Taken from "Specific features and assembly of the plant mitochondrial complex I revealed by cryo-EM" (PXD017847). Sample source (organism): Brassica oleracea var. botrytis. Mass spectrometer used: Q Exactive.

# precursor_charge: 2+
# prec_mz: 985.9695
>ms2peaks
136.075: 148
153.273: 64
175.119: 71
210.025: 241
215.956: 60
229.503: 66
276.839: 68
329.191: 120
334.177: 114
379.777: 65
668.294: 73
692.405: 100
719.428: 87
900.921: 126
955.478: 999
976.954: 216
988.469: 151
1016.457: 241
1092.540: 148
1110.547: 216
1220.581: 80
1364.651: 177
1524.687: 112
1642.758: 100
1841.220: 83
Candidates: none found
Precursor neutral mass: 1969.924 Da